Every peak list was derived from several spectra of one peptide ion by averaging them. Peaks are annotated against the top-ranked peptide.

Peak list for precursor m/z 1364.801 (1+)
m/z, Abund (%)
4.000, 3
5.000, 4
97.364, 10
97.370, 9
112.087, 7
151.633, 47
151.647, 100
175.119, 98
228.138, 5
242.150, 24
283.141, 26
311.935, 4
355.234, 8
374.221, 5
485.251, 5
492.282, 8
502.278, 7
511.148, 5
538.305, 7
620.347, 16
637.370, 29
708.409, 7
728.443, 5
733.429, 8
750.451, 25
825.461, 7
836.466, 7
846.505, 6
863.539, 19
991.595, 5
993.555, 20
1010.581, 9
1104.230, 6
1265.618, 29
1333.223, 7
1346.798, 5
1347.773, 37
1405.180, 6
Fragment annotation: y1 +R = 175.12 | y3 +AQ = 374.22 | y4 +Q = 502.28 | y6 +LI = 728.44 | y9 +PAN = 1010.58 | b3 +AAV = 242.15 | b4 +L = 355.23 | b7 +PAN = 637.37 | b8 +L = 750.45 | b9 +I = 863.54 | b10 +Q = 991.60 | y7-NH3 = 825.46 | y9-NH3 = 993.56 | b7-NH3 = 620.35 | b8-NH3 = 733.43 | b9-NH3 = 846.51 | precursor-H2O = 1346.80 | precursor-NH3 = 1347.77 | int(NL) = 228.14 | int(PAN) = 283.14 | imm. R-NH3 = 112.09
Possible peptides:
1) AAVLPANLIQAQR [very strong]
Modified residues: none; Chemical formula: C60H105N19O17; Protein match: 6-phosphogluconate dehydrogenase, decarboxylating (gnd, P00350); Species: Escherichia coli

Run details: The sample material stems from Escherichia coli. Fragmentation by HCD.